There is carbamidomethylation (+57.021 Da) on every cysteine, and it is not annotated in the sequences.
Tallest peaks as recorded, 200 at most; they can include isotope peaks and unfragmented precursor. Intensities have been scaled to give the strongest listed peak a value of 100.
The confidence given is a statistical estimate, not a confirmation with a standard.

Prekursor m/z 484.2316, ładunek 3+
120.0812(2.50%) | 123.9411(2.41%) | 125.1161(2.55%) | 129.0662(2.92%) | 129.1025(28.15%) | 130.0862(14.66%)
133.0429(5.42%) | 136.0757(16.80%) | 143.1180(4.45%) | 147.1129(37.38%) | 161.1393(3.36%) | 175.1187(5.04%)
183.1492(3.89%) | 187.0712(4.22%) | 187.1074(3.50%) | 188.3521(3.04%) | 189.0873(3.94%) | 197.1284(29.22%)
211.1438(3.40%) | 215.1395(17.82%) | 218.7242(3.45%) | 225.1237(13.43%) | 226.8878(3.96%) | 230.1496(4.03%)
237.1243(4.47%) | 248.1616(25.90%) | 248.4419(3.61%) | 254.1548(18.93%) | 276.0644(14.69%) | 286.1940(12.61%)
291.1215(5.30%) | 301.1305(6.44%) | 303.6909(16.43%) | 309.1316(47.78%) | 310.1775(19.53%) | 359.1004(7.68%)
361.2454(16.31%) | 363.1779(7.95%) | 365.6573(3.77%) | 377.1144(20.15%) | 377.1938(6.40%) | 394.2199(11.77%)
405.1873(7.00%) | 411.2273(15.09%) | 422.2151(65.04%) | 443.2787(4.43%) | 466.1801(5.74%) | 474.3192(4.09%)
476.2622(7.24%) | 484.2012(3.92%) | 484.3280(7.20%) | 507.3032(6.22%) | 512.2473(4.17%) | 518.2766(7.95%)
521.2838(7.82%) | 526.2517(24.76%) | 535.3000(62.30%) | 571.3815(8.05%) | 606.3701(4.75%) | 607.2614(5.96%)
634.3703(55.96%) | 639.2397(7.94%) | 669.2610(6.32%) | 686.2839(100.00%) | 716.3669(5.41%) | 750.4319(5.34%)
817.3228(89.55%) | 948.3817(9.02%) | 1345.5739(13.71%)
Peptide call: GNHILVMCDTYK (almost certain, 99%)
Formula: C62H99N17O19S2 | Share of listed intensity explained: 66% | Measured neutral mass: 1449.673 Da
Annotation:
147.1129	y1
310.1775	y2
411.2273	y3
526.2517	y4
686.2839	y5
817.3228	y6
309.1316	b3
422.2151	b4
535.3000	b5
634.3703	b6
129.1025	y1-18
130.0862	y1-17
669.2610	y5-17
291.1215	b3-18
405.1873	b4-17
518.2766	b5-17
394.2199	a4
507.3032	a5
606.3701	a6
276.0644	int. CD
359.1004	int. CDT-18
377.1144	int. CDT
133.0429	C(cam) immonium
136.0757	Y immonium

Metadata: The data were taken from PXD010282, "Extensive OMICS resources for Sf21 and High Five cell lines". Species in the dataset: Spodoptera frugiperda and Trichoplusia ni. Experimental condition: strain: High Five; material: cells; extract: tryptic peptides, high pH reversed-phase prefractionated; method: MaxQuant Andromeda peak list, HCD FTMS. For digestion, trypsin was used. Where isotope peaks gave a fragment's charge, it was converted to its singly charged m/z.